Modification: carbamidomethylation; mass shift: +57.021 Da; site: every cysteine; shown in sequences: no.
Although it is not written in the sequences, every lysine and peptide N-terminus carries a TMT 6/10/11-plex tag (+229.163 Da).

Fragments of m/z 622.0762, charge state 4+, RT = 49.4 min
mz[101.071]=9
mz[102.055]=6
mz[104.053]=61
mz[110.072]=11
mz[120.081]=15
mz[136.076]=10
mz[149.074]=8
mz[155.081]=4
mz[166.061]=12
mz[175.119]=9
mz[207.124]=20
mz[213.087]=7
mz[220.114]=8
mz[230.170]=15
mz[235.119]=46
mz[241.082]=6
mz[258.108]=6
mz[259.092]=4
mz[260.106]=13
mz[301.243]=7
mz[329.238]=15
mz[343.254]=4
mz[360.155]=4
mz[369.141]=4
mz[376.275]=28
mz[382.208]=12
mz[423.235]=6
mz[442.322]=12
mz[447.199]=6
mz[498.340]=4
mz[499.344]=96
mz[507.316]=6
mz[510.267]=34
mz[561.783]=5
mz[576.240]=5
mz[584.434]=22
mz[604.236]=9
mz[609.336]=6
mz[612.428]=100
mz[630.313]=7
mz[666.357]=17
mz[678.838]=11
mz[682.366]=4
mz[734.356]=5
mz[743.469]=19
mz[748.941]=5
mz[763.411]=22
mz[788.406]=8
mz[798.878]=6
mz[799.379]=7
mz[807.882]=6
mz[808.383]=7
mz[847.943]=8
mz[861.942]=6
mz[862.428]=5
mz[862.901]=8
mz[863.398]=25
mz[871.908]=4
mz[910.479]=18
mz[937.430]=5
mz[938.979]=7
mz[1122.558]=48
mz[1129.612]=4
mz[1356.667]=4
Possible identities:
#1 VLGIMQEEPHPDFPGVSTFR (firm)
Elemental formula: C110[13C]4H174N27[15N]O32S; Monoisotopic mass: 2484.2674 Da; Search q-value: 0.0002; Protein's organism: Oceanidesulfovibrio marinus; Observed mass: 2484.276 Da
Peak assignments:
mz[101.071]=9 "Imm-Q"
mz[102.055]=6 "Imm-E"
mz[104.053]=61 "Imm-M"
mz[110.072]=11 "Imm-H"
mz[120.081]=15 "Imm-F"
mz[136.076]=10 "n/a"
mz[149.074]=8 "n/a"
mz[155.081]=4 "internal PG"
mz[166.061]=12 "n/a"
mz[175.119]=9 "y1"
mz[207.124]=20 "internal PH-28"
mz[213.087]=7 "internal PD"
mz[220.114]=8 "n/a"
mz[230.170]=15 "cleaved tag"
mz[235.119]=46 "internal PH"
mz[241.082]=6 "internal EE-18"
mz[258.108]=6 "internal QE"
mz[259.092]=4 "internal EE"
mz[260.106]=13 "internal MQ"
mz[301.243]=7 "a1"
mz[329.238]=15 "b1"
mz[343.254]=4 "n/a"
mz[360.155]=4 "internal PDF"
mz[369.141]=4 "n/a"
mz[376.275]=28 "n/a"
mz[382.208]=12 "y7^2+"
mz[423.235]=6 "y3"
mz[442.322]=12 "b2"
mz[447.199]=6 "internal PHPD"
mz[498.340]=4 "n/a"
mz[499.344]=96 "b3"
mz[507.316]=6 "n/a"
mz[510.267]=34 "y4"
mz[561.783]=5 "y10^2+"
mz[576.240]=5 "n/a"
mz[584.434]=22 "a4"
mz[604.236]=9 "n/a"
mz[609.336]=6 "y5"
mz[612.428]=100 "b4"
mz[630.313]=7 "y11^2+"
mz[666.357]=17 "y6"
mz[678.838]=11 "y12^2+"
mz[682.366]=4 "b10^2+"
mz[734.356]=5 "y13-18^2+"
mz[743.469]=19 "b5"
mz[748.941]=5 "n/a"
mz[763.411]=22 "y7"
mz[788.406]=8 "b12^2+"
mz[798.878]=6 "y14-18^2+"
mz[799.379]=7 "y14-18^2+ M+1"
mz[807.882]=6 "y14^2+"
mz[808.383]=7 "y14^2+ M+1"
mz[847.943]=8 "n/a"
mz[861.942]=6 "b13^2+"
mz[862.428]=5 "n/a"
mz[862.901]=8 "y15-18^2+"
mz[863.398]=25 "y15-17^2+"
mz[871.908]=4 "y15^2+"
mz[910.479]=18 "y8"
mz[937.430]=5 "y16^2+"
mz[938.979]=7 "b15^2+"
mz[1122.558]=48 "y10"
mz[1129.612]=4 "b8"
mz[1356.667]=4 "y12"

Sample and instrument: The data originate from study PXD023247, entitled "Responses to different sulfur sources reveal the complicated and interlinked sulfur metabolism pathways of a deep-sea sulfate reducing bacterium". Organism of origin: Oceanidesulfovibrio marinus. Sample details: run type: fraction series; strain: CS1; material: cells. The protein sample was treated with trypsin for digestion. Fragmentation by HCD; spectra measured on Q Exactive Plus.